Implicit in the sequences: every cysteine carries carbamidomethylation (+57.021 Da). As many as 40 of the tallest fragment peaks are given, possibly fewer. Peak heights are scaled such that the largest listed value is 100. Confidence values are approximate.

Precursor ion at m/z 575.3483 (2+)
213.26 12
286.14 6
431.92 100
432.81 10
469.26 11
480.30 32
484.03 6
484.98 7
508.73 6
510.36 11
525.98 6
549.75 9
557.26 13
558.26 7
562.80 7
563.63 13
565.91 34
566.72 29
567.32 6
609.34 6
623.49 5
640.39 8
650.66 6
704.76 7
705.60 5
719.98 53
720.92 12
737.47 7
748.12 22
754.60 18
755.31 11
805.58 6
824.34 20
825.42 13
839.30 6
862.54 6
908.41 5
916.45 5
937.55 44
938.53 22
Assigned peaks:
mz,ion
510.36,y4
609.34,y5 +V
737.47,y6 +Q
824.34,y7 +S
937.55,y8 +L
469.26,y8^2
525.98,y9^2 +L
213.26,b2 +VL
640.39,b6
916.45,b8 +YL
623.49,b6-NH3
565.91,precursor-H2O^2
825.42,y7 iso1
938.53,y8 iso1
Best candidate: VLLSQVYLSK (prob. 0.99)
Chemical formula: C54H92N12O15 | Theoretical neutral mass: 1148.6805 Da | Precursor error: +1.3 ppm | Share of listed intensity explained: 33% | Bonds covered: 7 of 9 | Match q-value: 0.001 | Protein: DUF6817 domain-containing protein (KP509_24G002700, A0A8T2RTP4) | Position in protein: 329-338 | Observed mass: 1148.682 Da | Peptide ends: one end was not made by the enzyme | Order not shown by the fragments: Y7-L8, S9-K10

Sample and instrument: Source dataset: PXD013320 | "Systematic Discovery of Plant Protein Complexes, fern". Origin (species): Ceratopteris richardii. Frozen fronds powdered, extracted in Tris/NaCl/NP40 buffer, fractionated by SEC (BioSep SEC-s4000), SP3 bead digestion with trypsin, C18 desalting, Orbitrap Fusion data-dependent CID, 75 min gradient. Experimental condition: run type: fraction series; material: frond extract; extract: native extract, size exclusion chromatography. Digest: trypsin. Source instrument: Orbitrap Fusion. Expect fragment mass errors of up to 0.5 m/z.